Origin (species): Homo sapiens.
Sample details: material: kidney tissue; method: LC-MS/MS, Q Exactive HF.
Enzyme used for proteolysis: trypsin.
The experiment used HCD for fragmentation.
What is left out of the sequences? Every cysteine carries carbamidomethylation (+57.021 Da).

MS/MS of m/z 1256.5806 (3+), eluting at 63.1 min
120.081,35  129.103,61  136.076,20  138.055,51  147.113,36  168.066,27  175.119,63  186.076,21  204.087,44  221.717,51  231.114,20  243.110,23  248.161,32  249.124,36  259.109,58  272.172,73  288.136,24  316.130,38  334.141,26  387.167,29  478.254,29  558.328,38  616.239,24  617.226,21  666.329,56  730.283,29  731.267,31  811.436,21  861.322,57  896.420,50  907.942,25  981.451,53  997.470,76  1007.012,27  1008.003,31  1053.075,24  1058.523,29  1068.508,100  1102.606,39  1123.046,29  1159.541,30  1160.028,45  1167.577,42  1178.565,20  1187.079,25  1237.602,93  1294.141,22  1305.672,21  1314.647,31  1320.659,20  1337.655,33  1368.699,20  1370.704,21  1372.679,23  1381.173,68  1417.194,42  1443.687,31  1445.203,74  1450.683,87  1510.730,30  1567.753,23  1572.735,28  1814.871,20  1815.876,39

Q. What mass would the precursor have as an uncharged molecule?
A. 3766.720 Da, i.e. (m/z − 1.00728) × 3.

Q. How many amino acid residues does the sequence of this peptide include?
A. 36 residues.

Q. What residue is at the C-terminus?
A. Lysine (K)

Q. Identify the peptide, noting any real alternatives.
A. EFGANDNMGASSITQETSLGGKEEFVATTESTTETK
Reliability: firm
Next best: none in contention

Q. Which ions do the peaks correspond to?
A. 147.11 [y1]; 248.16 [y2]; 478.25 [y4]; 666.33 [y6]; 896.42 [y8]; 997.47 [y9]; 1068.51 [y10]; 1167.58 [y11]; 1314.65 [y12]; 1443.69 [y13]; 1572.74 [y14]; 1814.87 [y17]; 907.94 [y17 2+]; 1008.00 [y19 2+]; 1058.52 [y20 2+]; 1123.05 [y21 2+]; 1187.08 [y22 2+]; 1237.60 [y23 2+]; 1294.14 [y24 2+]; 1337.66 [y25 2+]; 1381.17 [y26 2+]; 1445.20 [y28 2+]; 1510.73 [y29 2+]; 1567.75 [y30 2+]; 334.14 [b3]; 129.10 [y1-H2O]; 231.11 [y4-NH3 2+]; 1178.57 [y22-NH3 2+]; 259.11 [b2-H2O]; 316.13 [b3-H2O]; 387.17 [b4-H2O]; 616.24 [b6-H2O]; 617.23 [b6-NH3]; 730.28 [b7-H2O]; 731.27 [b7-NH3]; 861.32 [b8-H2O]; 249.12 [a2]; 243.11 [GAN internal]; 120.08 [F immonium]; 1815.88 [y17 isotope]

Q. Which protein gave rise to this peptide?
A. Polymeric immunoglobulin receptor (PIGR, P01833), residues 691 to 726.